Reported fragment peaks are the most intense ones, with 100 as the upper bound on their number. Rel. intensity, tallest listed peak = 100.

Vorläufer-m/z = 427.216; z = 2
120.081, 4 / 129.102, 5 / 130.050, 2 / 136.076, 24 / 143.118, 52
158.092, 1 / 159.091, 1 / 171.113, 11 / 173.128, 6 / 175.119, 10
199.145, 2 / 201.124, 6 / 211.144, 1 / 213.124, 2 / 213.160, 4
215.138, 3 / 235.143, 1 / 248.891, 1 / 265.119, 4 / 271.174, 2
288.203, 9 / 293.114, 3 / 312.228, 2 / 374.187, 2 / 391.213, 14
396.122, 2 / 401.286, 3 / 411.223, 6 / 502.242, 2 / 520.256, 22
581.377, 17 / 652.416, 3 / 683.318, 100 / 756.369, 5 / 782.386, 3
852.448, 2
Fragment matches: 175.12 = y1+ | 288.20 = y2+ | 391.21 = y3+ | 520.26 = y4+ | 683.32 = y5+ | 782.39 = y6+ | 171.11 = b2+ | 158.09 = y1-NH3+ | 271.17 = y2-NH3+ | 374.19 = y3-NH3+ | 502.24 = y4-H2O+ | 143.12 = a2+ | 265.12 = internal YE-CO | 293.11 = internal YE | 396.12 = internal YEC | 136.08 = Imm-Y
Rank 1: AVYECLR
Assignment confidence: high, 99%
Modified residues: none; Monoisotopic mass: 852.4164 Da; Share of listed intensity explained: 77%; Bond coverage: 6 of 6; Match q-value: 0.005; Neutral mass: 852.417 Da

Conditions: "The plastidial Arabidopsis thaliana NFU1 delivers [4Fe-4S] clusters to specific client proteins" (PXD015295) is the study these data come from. The sample originates from Arabidopsis thaliana. Experimental condition: material: seedlings; time: 14 days; extract: anti-GFP co-immunoprecipitate. Proteolysis: trypsin. Spectrometer: Q Exactive. Note that fragments of known charge are reported as if singly charged.